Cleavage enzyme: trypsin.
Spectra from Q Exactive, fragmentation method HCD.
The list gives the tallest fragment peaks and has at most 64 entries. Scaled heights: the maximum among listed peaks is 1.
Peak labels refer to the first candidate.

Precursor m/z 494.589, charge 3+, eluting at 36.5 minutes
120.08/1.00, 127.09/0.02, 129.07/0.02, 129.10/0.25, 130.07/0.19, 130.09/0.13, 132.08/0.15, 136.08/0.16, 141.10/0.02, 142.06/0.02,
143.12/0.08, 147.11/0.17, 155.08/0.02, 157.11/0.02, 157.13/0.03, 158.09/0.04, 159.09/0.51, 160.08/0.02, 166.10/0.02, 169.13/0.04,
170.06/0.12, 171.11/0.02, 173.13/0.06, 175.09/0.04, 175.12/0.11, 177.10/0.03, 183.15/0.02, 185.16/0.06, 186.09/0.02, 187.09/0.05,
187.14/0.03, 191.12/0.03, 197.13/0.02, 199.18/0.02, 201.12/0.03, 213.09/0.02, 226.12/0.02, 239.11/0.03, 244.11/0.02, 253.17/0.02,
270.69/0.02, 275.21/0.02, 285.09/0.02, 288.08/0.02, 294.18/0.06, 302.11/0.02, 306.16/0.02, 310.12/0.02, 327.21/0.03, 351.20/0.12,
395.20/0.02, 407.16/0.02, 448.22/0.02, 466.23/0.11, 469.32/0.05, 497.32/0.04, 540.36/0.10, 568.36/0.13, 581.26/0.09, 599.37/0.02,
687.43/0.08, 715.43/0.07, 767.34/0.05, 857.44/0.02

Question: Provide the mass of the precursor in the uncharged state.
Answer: With 1.00728 as the proton mass, (m/z − 1.00728) × 3 = 1480.745 Da.

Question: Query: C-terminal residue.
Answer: Residue: lysine (K).

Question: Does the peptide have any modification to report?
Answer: Yes - deamidation on N10.

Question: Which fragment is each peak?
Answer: 147.11: y1 +K | 294.18: y2 +F | 351.20: y3 +G | 466.23: y4 +N[+0.9840] | 581.26: y5 +D | 767.34: y6 +W | 171.11: b2 +GI | 327.21: b3 +R | 497.32: b5 +GL | 568.36: b6 +A | 715.43: b7 +F | 129.10: y1-H2O | 130.09: y1-NH3 | 448.22: y4-H2O | 143.12: a2 | 469.32: a5 | 540.36: a6 | 687.43: a7 | 288.08: internal DN[+0.9840]G | 302.11: internal WD | 120.08: Imm-F | 159.09: Imm-W

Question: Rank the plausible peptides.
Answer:
1. GIRGLAFWDN[+0.9840]GFK, probability 0.99

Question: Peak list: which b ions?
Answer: b2, b3, b5, b6 and b7.

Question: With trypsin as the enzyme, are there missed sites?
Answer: 1 missed: after R3.

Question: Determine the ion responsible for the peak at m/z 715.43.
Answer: Peak m/z 715.43 -> b7: the first 7 residues (GIRGLAF), charge 1+.